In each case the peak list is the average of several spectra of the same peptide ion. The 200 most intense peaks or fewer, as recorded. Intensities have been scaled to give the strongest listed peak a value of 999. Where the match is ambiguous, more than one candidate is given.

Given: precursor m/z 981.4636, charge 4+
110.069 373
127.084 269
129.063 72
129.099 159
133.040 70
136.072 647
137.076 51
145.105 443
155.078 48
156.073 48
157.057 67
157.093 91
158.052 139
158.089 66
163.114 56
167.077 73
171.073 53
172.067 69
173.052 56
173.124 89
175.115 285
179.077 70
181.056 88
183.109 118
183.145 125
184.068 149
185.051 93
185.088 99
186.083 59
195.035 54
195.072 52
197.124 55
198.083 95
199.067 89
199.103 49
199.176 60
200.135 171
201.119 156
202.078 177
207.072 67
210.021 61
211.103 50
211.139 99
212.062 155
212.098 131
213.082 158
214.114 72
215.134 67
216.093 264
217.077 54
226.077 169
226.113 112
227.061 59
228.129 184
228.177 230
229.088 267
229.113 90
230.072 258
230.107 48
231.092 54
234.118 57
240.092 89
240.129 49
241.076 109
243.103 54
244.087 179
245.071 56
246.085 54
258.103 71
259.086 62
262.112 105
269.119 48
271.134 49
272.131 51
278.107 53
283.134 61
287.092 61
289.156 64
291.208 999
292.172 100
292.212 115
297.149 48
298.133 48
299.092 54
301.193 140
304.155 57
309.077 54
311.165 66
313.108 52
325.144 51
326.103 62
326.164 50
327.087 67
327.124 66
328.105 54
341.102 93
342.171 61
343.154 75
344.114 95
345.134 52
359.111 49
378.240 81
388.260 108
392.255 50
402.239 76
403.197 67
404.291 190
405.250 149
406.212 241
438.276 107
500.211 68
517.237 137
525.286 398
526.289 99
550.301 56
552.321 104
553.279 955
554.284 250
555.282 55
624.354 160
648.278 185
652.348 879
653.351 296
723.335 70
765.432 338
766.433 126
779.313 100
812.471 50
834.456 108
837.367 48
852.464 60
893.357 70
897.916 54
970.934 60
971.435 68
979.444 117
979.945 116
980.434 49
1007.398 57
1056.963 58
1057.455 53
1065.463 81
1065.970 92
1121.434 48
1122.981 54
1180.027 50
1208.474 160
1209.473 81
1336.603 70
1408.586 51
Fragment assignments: 136.07 -> imm Y | 137.08 -> imm Y isotope | 145.11 -> whole tag | 158.09 -> y1-NH3+ | 175.12 -> y1+ | 272.13 -> y2-NH3+ | 289.16 -> y2+ | 292.17 -> b1+ | 327.12 -> SQE-H2O internal | 341.10 -> END-H2O internal | 343.15 -> DNL internal | 344.11 -> NDN internal | 345.13 -> SQE internal | 359.11 -> END internal | 403.20 -> y3+ | 406.21 -> b2+ | 500.21 -> y4-NH3+ | 517.24 -> y4+ | 525.29 -> a3+ | 526.29 -> a3+ isotope | 550.30 -> YK[iTRAQ4plex]N internal | 553.28 -> b3+ | 554.28 -> b3+ isotope | 555.28 -> b3+ 2nd isotope | 624.35 -> a4+ | 648.28 -> y5+ | 652.35 -> b4+ | 653.35 -> b4+ isotope | 765.43 -> b5+ | 766.43 -> b5+ isotope | 779.31 -> y6+ | 834.46 -> b6-H2O+ | 852.46 -> b6+ | 893.36 -> y7+ | 897.92 -> y14++ | 970.93 -> y15-NH3++ | 971.44 -> y15-NH3++ isotope | 979.44 -> y15++ | 979.95 -> y15++ isotope | 980.43 -> y15++ 2nd isotope | 1007.40 -> y8+ | 1056.96 -> y17-NH3++ | 1057.46 -> y17-NH3++ isotope | 1065.46 -> y17++ | 1065.97 -> y17++ isotope | 1121.43 -> y9+ | 1122.98 -> y18++ | 1208.47 -> y10+ | 1209.47 -> y10+ isotope | 1408.59 -> y12+
Likeliest peptide: [iTRAQ4plex]-FNFVLSQENDNLLDGDYK[iTRAQ4plex]NSISNNNMMNNNR
Confidence: 99%
Molecular formula: C159[13C]6H256N48[15N]2O57S2
Backbone bonds with an ion: 21 of 30
Stretches of unproven order: Q7-L13, G15-D16, K18-N19, S20-I21

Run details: Biological source: Plasmodium falciparum. Fragmented by HCD.